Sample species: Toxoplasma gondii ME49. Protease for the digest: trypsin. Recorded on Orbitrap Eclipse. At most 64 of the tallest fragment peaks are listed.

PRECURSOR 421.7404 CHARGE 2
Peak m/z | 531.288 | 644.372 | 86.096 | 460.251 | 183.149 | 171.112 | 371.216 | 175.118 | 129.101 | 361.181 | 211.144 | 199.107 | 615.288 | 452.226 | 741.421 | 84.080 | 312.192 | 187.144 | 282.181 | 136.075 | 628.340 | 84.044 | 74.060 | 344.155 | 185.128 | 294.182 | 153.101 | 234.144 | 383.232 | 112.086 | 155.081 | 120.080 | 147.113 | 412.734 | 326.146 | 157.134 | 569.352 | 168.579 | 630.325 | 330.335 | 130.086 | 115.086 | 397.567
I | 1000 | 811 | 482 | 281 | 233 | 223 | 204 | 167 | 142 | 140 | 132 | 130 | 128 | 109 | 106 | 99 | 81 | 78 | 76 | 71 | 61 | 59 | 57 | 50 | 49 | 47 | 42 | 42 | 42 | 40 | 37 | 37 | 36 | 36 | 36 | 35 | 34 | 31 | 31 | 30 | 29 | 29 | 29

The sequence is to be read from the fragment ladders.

The neutral mass calculated from the precursor m/z 421.7404 and charge 2+ is 841.466 Da.

The y ladder begins at 19.018 (water plus a proton) and is read from the C-terminus:
y1 175.118: +156.100 = R
y ion 361.181: +186.063 = a gap consistent with W, or A + D, or E + G
y ion 460.251: +99.070 = V
y ion 531.288: +71.037 = A
y ion 644.372: +113.084 = L/I
y ion 741.421: +97.049 = P
From: last y ion; to: whole peptide (MH+); difference: 101.05 = T

b ladder, starting at 1.007 for a proton, read from the N-terminus:
b2 199.107: +198.100 = a gap consistent with P + T
b3 312.192: +113.085 = L/I
b4 383.232: +71.040 = A

Putting the steps together: TPLAV[186.063 Da]R. This is not a full sequence. I and L are not distinguished.

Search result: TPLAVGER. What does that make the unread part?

Gap 186.063 -> GE (186.064)
Peptide mass: 841.466 Da (calculated).

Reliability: secure, 99%
Assigned peaks: 175.118 -> y1 +R, 361.181 -> y3 +GE, 460.251 -> y4 +V, 531.288 -> y5 +A, 644.372 -> y6 +L, 741.421 -> y7 +P, 371.216 -> y7(2+), 199.107 -> b2 +TP, 312.192 -> b3 +L, 383.232 -> b4 +A, 344.155 -> y3-17, 294.182 -> b3-18, 74.060 -> a1, 171.112 -> a2, 412.734 -> parent-18(2+), 157.134 -> internal-LA-28, 183.149 -> internal-PL-28, 185.128 -> internal-LA, 211.144 -> internal-PL, 282.181 -> internal-PLA, 84.044 -> imm E-18, 86.096 -> imm L/I, 112.086 -> imm R-17